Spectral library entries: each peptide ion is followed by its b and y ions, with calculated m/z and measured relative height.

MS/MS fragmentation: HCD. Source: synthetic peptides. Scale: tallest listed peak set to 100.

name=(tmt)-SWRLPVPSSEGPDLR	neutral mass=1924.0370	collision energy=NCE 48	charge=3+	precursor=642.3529
175.119: 44 <y1>; 288.203: 100 <y2>; 317.202: 14 <b1>; 330.195: 18 <b3++>
386.737: 1 <b4++>; 435.263: 5 <b5++>; 484.798: 4 <b6++>; 503.282: 12 <b2>
557.304: 8 <y5>; 576.840: 2 <b8++>; 620.356: 2 <b9++>; 659.383: 4 <b3>
684.877: 2 <b10++>; 713.388: 2 <b11++>; 773.379: 1 <y7>; 860.411: 3 <y8>
957.464: 4 <y9>; 1153.585: 2 <y11>

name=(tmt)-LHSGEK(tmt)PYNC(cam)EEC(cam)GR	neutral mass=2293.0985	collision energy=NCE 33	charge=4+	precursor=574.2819
175.119: 2 <y1>; 232.140: 5 <y2>; 240.660: 14 <b2++>; 284.176: 8 <b3++>
312.687: 7 <b4++>; 343.254: 8 <b1>; 370.894: 60 <b6+++>; 377.208: 18 <b5++>
392.171: 15 <y3>; 403.245: 15 <b7+++>; 405.647: 6 <y6++>; 457.599: 12 <b8+++>
462.669: 2 <y7++>; 480.313: 15 <b2>; 495.614: 23 <b9+++>; 521.214: 29 <y4>
548.957: 10 <b10+++>; 555.837: 100 <b6++>; 567.345: 1 <b3>; 591.971: 5 <b11+++>
592.727: 16 <y9++>; 604.364: 1 <b7++>; 634.986: 2 <b12+++>; 650.256: 18 <y5>
685.895: 8 <b8++>; 742.917: 14 <b9++>; 753.409: 4 <b5>; 771.356: 5 <y10++>
810.287: 16 <y6>; 822.932: 1 <b10++>; 835.877: 2 <y11++>; 864.388: 4 <y12++>
887.453: 1 <b11++>; 907.904: 4 <y13++>; 924.330: 12 <y7>; 1087.393: 3 <y8>
1184.446: 5 <y9>

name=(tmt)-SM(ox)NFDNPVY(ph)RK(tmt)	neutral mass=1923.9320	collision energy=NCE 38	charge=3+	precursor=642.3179
266.692: 1 <y2++>; 317.202: 5 <b1>; 376.276: 14 <y1>; 388.207: 1 <y3++>
464.238: 1 <b2>; 486.267: 18 <y5++>; 543.289: 100 <y6++>; 578.281: 4 <b3>
600.802: 3 <y7++>; 674.337: 4 <y8++>; 725.349: 1 <b4>; 731.358: 5 <y9++>
775.406: 4 <y3>; 840.376: 11 <b5>; 954.419: 5 <b6>; 971.528: 3 <y5>
1085.571: 1 <y6>

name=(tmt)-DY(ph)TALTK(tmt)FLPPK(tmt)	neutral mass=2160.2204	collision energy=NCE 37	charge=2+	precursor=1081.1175
345.197: 8 <b1>; 376.276: 58 <y1>; 473.328: 25 <y2>; 570.381: 100 <y3>
588.227: 4 <b2>; 594.399: 2 <y6++>; 644.923: 3 <y7++>; 666.354: 3 <b7++>
683.465: 9 <y4>; 689.274: 3 <b3>; 701.465: 3 <y8++>; 739.888: 15 <b8++>
760.312: 7 <b4>; 796.430: 10 <b9++>; 830.534: 3 <y5>; 844.957: 2 <b10++>
873.396: 7 <b5>; 909.023: 2 <y11++>; 974.443: 2 <b6>; 1187.792: 2 <y6>
1331.701: 4 <b7>; 1478.770: 11 <b8>; 1591.854: 12 <b9>

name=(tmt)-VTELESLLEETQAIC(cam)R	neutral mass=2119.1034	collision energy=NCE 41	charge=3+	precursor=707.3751
175.119: 38 <y1>; 329.239: 23 <b1>; 335.150: 33 <y2>; 430.286: 11 <b2>
448.234: 25 <y3>; 519.271: 36 <y4>; 559.329: 94 <b3>; 647.329: 25 <y5>
672.413: 64 <b4>; 748.377: 44 <y6>; 801.456: 78 <b5>; 877.420: 43 <y7>
888.488: 100 <b6>; 1001.572: 25 <b7>; 1006.462: 64 <y8>; 1114.656: 6 <b8>
1119.546: 31 <y9>

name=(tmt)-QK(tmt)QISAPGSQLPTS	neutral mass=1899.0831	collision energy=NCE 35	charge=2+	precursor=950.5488
207.098: 13 <y2>; 304.150: 56 <y3>; 358.229: 5 <b1>; 417.234: 8 <y4>
606.379: 4 <b7++>; 634.890: 17 <b8++>; 678.406: 42 <b9++>; 715.487: 10 <b2>
742.435: 100 <b10++>; 786.399: 7 <y8>; 798.977: 29 <b11++>; 843.545: 20 <b3>
857.436: 2 <y9>; 956.629: 22 <b4>; 1043.661: 33 <b5>; 1114.698: 61 <b6>
1211.751: 1 <b7>; 1268.773: 5 <b8>; 1355.805: 9 <b9>; 1483.863: 16 <b10>
1596.947: 9 <b11>

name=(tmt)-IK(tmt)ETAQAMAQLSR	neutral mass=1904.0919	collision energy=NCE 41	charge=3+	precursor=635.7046
175.119: 58 <y1>; 262.151: 13 <y2>; 343.254: 28 <b1>; 350.760: 8 <b2++>
375.235: 8 <y3>; 415.281: 32 <b3++>; 465.805: 29 <b4++>; 501.323: 45 <b5++>
503.294: 9 <y4>; 565.353: 99 <b6++>; 574.331: 22 <y5>; 600.871: 100 <b7++>
666.391: 35 <b8++>; 700.512: 2 <b2>; 701.910: 26 <b9++>; 705.371: 22 <y6>
765.939: 8 <b10++>; 776.408: 33 <y7>; 781.930: 20 <y12++>; 829.555: 4 <b3>
904.467: 16 <y8>; 930.602: 3 <b4>; 975.504: 21 <y9>; 1001.640: 6 <b5>
1076.552: 20 <y10>; 1129.698: 5 <b6>; 1200.735: 4 <b7>; 1205.594: 16 <y11>
1402.813: 3 <b9>; 1530.871: 2 <b10>

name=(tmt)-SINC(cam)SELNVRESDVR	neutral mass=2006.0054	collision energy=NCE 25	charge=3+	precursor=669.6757
175.119: 2 <y1>; 274.187: 63 <y2>; 544.296: 2 <y9++>; 867.420: 100 <b13++>
920.435: 2 <b6>

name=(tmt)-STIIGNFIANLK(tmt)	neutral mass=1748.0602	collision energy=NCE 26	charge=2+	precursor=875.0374
376.276: 100 <y1>; 531.334: 100 <b3>; 644.418: 100 <b4>; 1105.657: 100 <y8>

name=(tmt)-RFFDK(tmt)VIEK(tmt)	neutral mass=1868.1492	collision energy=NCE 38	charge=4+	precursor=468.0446
193.639: 10 <b1++>; 267.173: 3 <b2++>; 340.708: 4 <b3++>; 376.276: 62 <y1>
384.903: 14 <b5+++>; 386.271: 4 <b1>; 398.221: 100 <b4++>; 417.925: 12 <b6+++>
455.620: 8 <b7+++>; 498.634: 15 <b8+++>; 505.318: 81 <y2>; 537.868: 45 <y5++>
576.850: 6 <b5++>; 595.381: 10 <y6++>; 618.402: 56 <y3>; 626.384: 11 <b6++>
668.916: 6 <y7++>; 682.926: 5 <b7++>; 717.471: 14 <y4>; 742.450: 5 <y8++>
747.448: 7 <b8++>; 795.435: 11 <b4>

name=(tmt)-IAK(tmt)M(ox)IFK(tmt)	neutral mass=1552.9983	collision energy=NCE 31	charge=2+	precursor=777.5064
343.254: 100 <b1>; 376.276: 96 <y1>; 414.291: 37 <b2>; 516.338: 8 <b5++>
523.344: 68 <y2>; 570.864: 10 <y5++>; 589.872: 20 <b6++>; 606.383: 47 <y6++>
636.428: 41 <y3>; 771.549: 61 <b3>; 783.464: 22 <y4>; 918.585: 22 <b4>
1031.669: 32 <b5>; 1140.722: 18 <y5>; 1178.737: 38 <b6>; 1211.759: 61 <y6>

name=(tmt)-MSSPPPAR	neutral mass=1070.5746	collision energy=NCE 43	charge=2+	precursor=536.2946
175.119: 56 <y1>; 343.209: 6 <y3>; 361.211: 16 <b1>; 440.262: 9 <y4>
448.243: 20 <b2>; 535.275: 100 <b3>; 537.314: 36 <y5>; 624.346: 8 <y6>
632.328: 3 <b4>; 711.378: 20 <y7>

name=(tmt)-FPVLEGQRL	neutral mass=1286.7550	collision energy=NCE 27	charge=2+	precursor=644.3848
288.203: 2 <y2>; 377.239: 100 <b1>; 456.269: 5 <y8++>; 473.283: 34 <y4>
474.291: 9 <b2>; 573.360: 10 <b3>; 578.837: 23 <b8++>; 686.444: 9 <b4>
715.410: 3 <y6>; 814.478: 2 <y7>; 815.486: 19 <b5>; 872.508: 2 <b6>
911.531: 46 <y8>; 1000.567: 2 <b7>

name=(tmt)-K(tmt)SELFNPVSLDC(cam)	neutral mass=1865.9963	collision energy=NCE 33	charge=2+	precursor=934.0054
179.048: 12 <y1>; 294.075: 24 <y2>; 407.159: 3 <y3>; 494.192: 4 <y4>
587.428: 5 <b1>; 589.353: 100 <b6++>; 637.879: 30 <b7++>; 674.460: 1 <b2>
687.413: 29 <b8++>; 690.313: 8 <y6>; 730.929: 17 <b9++>; 787.471: 1 <b10++>
803.503: 5 <b3>; 844.985: 11 <b11++>; 916.587: 5 <b4>; 1063.655: 6 <b5>
1177.698: 18 <b6>; 1274.751: 1 <b7>; 1373.819: 2 <b8>